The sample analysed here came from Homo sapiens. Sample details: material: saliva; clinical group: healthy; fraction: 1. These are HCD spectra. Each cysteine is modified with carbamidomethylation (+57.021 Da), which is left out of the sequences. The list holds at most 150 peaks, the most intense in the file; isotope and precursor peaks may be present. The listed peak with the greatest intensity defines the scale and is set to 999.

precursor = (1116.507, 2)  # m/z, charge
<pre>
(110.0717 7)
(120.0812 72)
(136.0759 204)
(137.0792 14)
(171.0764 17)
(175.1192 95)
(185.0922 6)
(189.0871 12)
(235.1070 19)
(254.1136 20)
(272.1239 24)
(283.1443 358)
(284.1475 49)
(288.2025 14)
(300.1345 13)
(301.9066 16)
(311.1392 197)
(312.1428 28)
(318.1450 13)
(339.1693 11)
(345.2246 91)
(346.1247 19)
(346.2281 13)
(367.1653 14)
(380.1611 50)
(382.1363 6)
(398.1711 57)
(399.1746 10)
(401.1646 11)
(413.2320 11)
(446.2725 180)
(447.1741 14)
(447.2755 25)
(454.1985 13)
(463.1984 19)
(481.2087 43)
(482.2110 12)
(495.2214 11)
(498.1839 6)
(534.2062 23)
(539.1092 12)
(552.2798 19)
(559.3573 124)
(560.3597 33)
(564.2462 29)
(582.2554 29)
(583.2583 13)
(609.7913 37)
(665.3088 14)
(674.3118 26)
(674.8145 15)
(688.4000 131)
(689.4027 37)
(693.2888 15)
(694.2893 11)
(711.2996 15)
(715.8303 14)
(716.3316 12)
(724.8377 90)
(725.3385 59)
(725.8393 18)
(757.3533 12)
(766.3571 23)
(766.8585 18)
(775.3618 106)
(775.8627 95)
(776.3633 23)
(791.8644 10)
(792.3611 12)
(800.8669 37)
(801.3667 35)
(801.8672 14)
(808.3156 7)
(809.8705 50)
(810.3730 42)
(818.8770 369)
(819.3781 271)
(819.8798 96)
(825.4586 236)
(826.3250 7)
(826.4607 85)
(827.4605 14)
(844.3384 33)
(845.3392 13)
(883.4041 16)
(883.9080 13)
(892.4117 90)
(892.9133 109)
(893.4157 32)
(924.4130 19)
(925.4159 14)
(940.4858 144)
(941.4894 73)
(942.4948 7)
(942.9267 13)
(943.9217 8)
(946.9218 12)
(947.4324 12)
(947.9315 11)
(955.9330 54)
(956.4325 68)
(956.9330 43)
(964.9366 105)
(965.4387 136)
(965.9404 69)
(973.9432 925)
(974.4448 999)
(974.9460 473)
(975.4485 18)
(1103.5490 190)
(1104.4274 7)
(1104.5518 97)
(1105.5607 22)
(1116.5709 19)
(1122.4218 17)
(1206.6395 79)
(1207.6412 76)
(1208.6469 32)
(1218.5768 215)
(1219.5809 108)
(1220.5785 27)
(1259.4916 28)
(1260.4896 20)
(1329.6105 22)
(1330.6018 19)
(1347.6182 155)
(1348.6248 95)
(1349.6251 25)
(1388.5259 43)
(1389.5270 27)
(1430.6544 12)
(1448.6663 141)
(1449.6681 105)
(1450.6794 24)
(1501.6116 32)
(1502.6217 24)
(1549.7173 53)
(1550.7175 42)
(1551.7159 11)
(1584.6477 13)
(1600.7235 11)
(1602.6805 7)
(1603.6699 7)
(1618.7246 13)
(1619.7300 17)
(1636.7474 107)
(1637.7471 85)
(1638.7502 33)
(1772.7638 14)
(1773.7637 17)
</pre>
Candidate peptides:
#1 [+43.0058]-GGKYFSTTEDYDHEITGLR | 85%
#2 GGK[+43.0058]YFSTTEDYDHEITGLR | 5%
Localization is not certain.
PTMs: carbamylation on the N-terminus; Backbone bonds with an ion: 16 of 18; Precursor neutral mass: 2230.999 Da; Order not fixed by the main ion series: G1-K3
Annotated peaks for the first candidate:
974.4448 → y16++ isotope
973.9432 → y16++
974.9460 → y16++ 2nd isotope
818.8770 → y14++
283.1443 → int(YF-CO)
819.3781 → y14++ isotope
825.4586 → y7
1218.5768 → y10
136.0759 → imm Y
311.1392 → int(YF)
1103.5490 → y9
446.2725 → y4
1347.6182 → y11
940.4858 → y8
1448.6663 → y12
965.4387 → y16-NH3++
688.4000 → y6
559.3573 → y5
892.9133 → y15++ isotope
1219.5809 → y10 isotope
1636.7474 → y14
775.3618 → y13++
964.9366 → y16-H2O++
1449.6681 → y12 isotope
1104.5518 → y9 isotope
819.8798 → y14++ 2nd isotope
775.8627 → y13++ isotope
1348.6248 → y11 isotope
175.1192 → y1
345.2246 → y3
724.8377 → y12++
892.4117 → y15++
1637.7471 → y14 isotope
826.4607 → y7 isotope
941.4894 → y8 isotope
120.0812 → imm F
965.9404 → y16-NH3++ isotope
725.3385 → y12++ isotope
398.1711 → int(YFS)
1549.7173 → y13
809.8705 → y14-H2O++
380.1611 → int(YFS-H2O)
284.1475 → int(YF-CO) isotope
810.3730 → y14-H2O++ isotope
1550.7175 → y13 isotope
609.7913 → y10++
689.4027 → y6 isotope
560.3597 → y5 isotope
1638.7502 → y14 2nd isotope
893.4157 → y15++ 2nd isotope
312.1428 → int(YF) isotope
1220.5785 → y10 2nd isotope
674.3118 → y11++
1349.6251 → y11 2nd isotope
447.2755 → y4 isotope
1450.6794 → y12 2nd isotope
776.3633 → y13++ 2nd isotope
766.3571 → b7-H2O
1105.5607 → y9 2nd isotope
1329.6105 → y11-H2O
235.1070 → int(FS)
552.2798 → y9++
346.1247 → int(TED)
725.8393 → y12++ 2nd isotope
975.4485 → y16++ 3rd isotope
171.0764 → int(ST-H2O)
1619.7300 → y14-NH3
883.4041 → y15-H2O++
674.8145 → y11++ isotope
137.0792 → imm Y isotope
715.8303 → y12-H2O++
665.3088 → b6-H2O
288.2025 → y2
447.1741 → int(TTED)
827.4605 → y7 2nd isotope
1618.7246 → y14-H2O
346.2281 → y3 isotope
883.9080 → y15-H2O++ isotope
189.0871 → int(ST)
716.3316 → y12-H2O++ isotope
1430.6544 → y12-H2O
1551.7159 → y13 2nd isotope
495.2214 → int(DHEI)
399.1746 → int(YFS) isotope
942.4948 → y8 2nd isotope
110.0717 → imm H
382.1363 → int(DHE)